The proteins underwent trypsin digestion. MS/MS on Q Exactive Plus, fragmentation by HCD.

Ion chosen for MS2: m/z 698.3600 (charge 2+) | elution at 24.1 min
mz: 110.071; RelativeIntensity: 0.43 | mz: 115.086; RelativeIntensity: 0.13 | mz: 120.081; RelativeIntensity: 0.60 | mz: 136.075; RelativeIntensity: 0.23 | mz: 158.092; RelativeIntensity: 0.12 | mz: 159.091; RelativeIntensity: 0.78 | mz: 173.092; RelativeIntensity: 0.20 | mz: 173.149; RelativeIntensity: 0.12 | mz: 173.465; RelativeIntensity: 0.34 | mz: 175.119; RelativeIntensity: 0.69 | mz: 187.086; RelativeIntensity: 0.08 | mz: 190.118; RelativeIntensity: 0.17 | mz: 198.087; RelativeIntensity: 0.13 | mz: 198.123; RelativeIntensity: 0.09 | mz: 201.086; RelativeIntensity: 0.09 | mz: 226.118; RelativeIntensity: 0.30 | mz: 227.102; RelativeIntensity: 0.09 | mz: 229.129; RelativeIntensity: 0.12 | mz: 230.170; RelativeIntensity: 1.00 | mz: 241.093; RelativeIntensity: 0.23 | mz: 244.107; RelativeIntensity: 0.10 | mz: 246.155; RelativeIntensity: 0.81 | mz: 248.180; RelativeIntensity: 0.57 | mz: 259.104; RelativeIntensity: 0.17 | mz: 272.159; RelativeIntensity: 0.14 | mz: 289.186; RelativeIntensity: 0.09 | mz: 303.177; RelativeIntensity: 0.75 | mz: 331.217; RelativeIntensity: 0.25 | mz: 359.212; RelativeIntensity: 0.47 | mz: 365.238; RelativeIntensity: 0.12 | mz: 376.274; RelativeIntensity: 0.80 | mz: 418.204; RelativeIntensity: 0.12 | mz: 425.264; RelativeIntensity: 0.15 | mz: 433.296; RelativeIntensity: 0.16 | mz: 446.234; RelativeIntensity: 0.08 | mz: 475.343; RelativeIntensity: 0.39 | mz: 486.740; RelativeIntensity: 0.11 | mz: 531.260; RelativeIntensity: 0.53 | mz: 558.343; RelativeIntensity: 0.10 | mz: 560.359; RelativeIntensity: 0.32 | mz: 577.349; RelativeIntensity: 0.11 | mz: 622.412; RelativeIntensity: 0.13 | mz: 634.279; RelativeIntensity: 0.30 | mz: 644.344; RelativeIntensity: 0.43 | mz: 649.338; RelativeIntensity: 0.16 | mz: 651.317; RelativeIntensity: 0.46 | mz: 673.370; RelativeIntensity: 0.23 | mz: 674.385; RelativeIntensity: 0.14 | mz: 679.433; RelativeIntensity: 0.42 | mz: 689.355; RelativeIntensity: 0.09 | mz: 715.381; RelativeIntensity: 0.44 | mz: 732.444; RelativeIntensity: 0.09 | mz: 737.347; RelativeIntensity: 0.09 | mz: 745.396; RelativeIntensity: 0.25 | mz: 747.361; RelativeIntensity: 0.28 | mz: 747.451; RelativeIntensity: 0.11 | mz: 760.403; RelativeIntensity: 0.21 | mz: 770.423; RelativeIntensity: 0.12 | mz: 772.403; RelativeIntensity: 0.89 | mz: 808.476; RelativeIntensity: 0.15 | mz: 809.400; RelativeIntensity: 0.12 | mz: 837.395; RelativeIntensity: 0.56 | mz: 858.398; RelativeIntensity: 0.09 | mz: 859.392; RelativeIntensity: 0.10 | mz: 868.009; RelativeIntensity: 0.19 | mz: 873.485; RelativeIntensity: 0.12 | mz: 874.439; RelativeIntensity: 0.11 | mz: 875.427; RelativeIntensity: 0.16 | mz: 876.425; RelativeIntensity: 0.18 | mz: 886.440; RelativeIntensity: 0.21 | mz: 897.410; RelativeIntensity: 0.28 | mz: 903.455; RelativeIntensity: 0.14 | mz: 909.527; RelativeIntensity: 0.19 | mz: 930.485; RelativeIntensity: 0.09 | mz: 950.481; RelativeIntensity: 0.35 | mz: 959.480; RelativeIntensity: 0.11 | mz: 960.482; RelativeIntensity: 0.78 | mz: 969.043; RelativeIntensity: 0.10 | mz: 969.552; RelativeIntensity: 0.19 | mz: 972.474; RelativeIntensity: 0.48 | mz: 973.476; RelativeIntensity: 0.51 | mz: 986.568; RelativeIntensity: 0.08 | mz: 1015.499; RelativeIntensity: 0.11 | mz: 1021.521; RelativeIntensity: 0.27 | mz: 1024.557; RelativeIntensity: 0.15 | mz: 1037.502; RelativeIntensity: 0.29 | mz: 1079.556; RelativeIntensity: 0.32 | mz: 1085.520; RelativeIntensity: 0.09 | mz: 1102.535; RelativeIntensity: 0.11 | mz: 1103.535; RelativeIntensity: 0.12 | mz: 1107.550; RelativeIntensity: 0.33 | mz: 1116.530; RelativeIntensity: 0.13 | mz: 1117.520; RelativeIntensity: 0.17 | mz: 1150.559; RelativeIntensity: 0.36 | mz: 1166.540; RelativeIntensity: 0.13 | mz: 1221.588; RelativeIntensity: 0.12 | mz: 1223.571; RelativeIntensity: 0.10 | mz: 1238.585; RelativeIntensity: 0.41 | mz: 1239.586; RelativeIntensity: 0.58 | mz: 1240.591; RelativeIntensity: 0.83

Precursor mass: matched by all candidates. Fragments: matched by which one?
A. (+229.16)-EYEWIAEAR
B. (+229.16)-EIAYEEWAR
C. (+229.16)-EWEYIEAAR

The answer is A.

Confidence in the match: near certain, 99%
Peak assignments: 136.075 = immonium Y, 158.092 = y1-NH3, 159.091 = immonium W, 175.119 = y1, 229.129 = y2-NH3, 230.170 = intact tag, 246.155 = y2, 331.217 = a1, 359.212 = b1, 446.234 = y4, 651.317 = b3, 689.355 = precursor-H2O 2+, 745.396 = y6, 809.400 = a4, 837.395 = b4, 874.439 = y7, 950.481 = b5, 1021.521 = b6, 1037.502 = y8, 1150.559 = b7, 1221.588 = b8